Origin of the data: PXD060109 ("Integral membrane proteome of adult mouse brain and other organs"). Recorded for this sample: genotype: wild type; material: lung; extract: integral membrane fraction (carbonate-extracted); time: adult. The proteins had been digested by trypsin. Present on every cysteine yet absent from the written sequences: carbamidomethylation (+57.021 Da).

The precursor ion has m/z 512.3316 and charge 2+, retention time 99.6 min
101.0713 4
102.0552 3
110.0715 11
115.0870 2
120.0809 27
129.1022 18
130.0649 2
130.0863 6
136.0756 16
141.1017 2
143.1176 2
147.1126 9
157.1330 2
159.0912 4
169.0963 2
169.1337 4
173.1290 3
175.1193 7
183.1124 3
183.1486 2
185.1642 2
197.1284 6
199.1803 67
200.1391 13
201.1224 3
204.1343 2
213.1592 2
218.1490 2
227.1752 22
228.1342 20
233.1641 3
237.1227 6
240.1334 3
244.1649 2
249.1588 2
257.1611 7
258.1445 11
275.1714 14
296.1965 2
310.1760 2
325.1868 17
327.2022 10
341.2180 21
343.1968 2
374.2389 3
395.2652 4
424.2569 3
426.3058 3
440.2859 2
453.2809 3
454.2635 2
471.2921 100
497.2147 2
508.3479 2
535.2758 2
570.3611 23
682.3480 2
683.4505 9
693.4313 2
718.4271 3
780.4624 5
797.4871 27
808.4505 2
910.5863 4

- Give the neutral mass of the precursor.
  1022.649 Da, from (m/z − 1.00728) × 2.

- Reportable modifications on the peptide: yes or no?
  The answer is no.

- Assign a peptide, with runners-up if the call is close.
  LLNLVPVQK - 99%

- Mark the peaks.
  y1 +K: 147.11
y2 +Q: 275.17
y3 +V: 374.24
y4 +P: 471.29
y5 +V: 570.36
y6 +L: 683.45
y7 +N: 797.49
b2 +LL: 227.18
b3 +N: 341.22
y1-H2O: 129.10
y1-NH3: 130.09
y2-H2O: 257.16
y2-NH3: 258.14
y4-H2O: 453.28
y4-NH3: 454.26
y7-NH3: 780.46
a2: 199.18
internal VP-CO: 169.13
internal LV-CO: 185.16
internal VP: 197.13
internal LN-CO: 200.14
internal LV: 213.16
internal LN: 228.13
internal VPV: 296.20
internal PVQ: 325.19
internal NLV: 327.20
internal NLVP: 424.26
internal LNLV: 440.29
imm(Q): 101.07

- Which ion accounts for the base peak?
  You are looking at y4 at m/z 471.2921, which corresponds to the last 4 residues (PVQK), charge 1+.

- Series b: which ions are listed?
  b2 and b3.